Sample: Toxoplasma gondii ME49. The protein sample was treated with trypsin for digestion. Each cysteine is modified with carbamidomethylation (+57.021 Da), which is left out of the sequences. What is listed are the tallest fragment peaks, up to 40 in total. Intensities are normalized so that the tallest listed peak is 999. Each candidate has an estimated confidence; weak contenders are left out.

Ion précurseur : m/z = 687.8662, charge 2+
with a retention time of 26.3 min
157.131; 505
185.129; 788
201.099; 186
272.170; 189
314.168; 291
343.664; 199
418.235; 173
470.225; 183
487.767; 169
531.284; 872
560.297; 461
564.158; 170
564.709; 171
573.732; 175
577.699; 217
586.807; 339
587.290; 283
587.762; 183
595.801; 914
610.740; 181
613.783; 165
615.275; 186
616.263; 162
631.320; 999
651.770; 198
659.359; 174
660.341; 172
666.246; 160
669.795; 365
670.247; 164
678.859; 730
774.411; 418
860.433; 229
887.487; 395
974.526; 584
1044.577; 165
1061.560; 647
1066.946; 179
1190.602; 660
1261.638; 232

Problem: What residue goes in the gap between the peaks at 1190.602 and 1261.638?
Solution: Observed 71.036, residue mass 71.037, matched to alanine (A).

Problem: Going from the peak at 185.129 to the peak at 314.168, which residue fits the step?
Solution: The spacing of 129.039 matches glutamate (E), whose residue mass is 129.043.

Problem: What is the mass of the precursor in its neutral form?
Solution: First m/z − 1.00728, then × 2: 1373.718 Da.

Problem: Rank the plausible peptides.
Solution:
* IAESSLNELRDK, confident, 99%

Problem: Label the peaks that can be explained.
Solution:
157.13  a2
185.13  b2
314.17  b3
418.24  y3
470.23  b5-H2O
487.77  y8++
531.28  y9++
586.81  y10-H2O++
587.29  y10-NH3++
595.80  y10++
631.32  y11++
678.86  prec-H2O++
774.41  y6
887.49  y7
974.53  y8
1061.56  y9
1190.60  y10
1261.64  y11

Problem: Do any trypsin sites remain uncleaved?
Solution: Number missed: 1, directly after R10.

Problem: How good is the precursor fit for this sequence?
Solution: Theoretical m/z = 687.8648, thus error = +2.0 ppm.